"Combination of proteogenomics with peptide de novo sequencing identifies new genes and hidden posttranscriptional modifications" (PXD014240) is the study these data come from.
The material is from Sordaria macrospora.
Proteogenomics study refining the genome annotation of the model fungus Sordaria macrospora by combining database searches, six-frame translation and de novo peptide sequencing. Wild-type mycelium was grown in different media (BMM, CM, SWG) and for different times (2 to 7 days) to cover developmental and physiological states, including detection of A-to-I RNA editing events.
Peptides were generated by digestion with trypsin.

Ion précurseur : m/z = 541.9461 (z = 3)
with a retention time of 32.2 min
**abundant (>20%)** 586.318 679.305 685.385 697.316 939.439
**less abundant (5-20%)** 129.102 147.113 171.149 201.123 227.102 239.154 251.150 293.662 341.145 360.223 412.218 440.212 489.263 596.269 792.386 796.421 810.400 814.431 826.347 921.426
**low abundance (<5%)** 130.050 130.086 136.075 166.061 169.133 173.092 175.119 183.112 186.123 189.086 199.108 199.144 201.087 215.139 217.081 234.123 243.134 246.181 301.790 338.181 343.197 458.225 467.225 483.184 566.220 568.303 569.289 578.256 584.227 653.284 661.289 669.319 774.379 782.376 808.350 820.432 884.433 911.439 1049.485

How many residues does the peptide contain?
Peptide length = 14 residues.

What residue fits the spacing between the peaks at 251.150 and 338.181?
With a residue mass of 87.032, serine (S) matches the gap of 87.031.

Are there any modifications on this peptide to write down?
No, none to report.

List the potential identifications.
1) IHSEETLEVPENVK [0.99]

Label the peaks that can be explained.
y1 at 147.113 | y2 at 246.181 | y3 at 360.223 | y4 at 489.263 | y5 at 586.318 | y5(2+) at 293.662 | y6 at 685.385 | y6(2+) at 343.197 | y7 at 814.431 | b2 at 251.150 | b3 at 338.181 | b4 at 467.225 | b5 at 596.269 | b6 at 697.316 | b7 at 810.400 | b8 at 939.439 | y1-H2O at 129.102 | y1-NH3 at 130.086 | y5-H2O at 568.303 | y5-NH3 at 569.289 | y7-H2O at 796.421 | b5-H2O at 578.256 | b6-H2O at 679.305 | b7-H2O at 792.386 | b8-H2O at 921.426 | a6 at 669.319 | int SE-CO at 189.086 | int PE-CO at 199.108 | int TL at 215.139 | int SE at 217.081 | int PE at 227.102 | int LE at 243.134 | int PEN at 341.145 | int VPEN at 440.212 | int HSEE at 483.184